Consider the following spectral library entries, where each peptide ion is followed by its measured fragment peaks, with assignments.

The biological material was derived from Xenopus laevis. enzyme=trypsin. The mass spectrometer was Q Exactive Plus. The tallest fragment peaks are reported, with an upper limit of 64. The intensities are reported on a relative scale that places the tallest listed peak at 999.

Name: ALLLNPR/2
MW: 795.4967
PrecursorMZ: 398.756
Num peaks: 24
68.818 61
70.066 39 imm P
72.081 51
84.045 38
84.081 108
86.097 999 imm L/I
111.043 33
120.081 30
129.054 48
129.102 56
136.076 38
157.133 431 a2
175.118 59 y1
185.129 185 b2
199.179 57 internal-LL-CO
215.138 63
227.175 30 internal-LL
255.144 101 y2-NH3
272.171 103 y2
369.186 42 y3-NH3
386.211 94 y3
499.297 196 y4
554.275 99
612.380 286 y5
Confidence in the match: 99%

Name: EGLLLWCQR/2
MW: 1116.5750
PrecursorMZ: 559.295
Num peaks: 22
86.097 999 imm L/I
99.395 58
120.080 27
136.075 28
159.091 32 imm W
169.060 39 b2-H2O
175.118 153 y1
187.070 249 b2
199.180 53 internal-LL-CO
227.175 38 internal-LL
254.150 29
286.150 28 y2-NH3
300.153 173 b3
367.233 93
368.220 27
389.154 35 y3-NH3
395.225 41 b4-H2O
406.186 166 y3
591.248 33
592.263 512 y4
705.347 480 y5
818.427 278 y6
Confidence in the match: 99%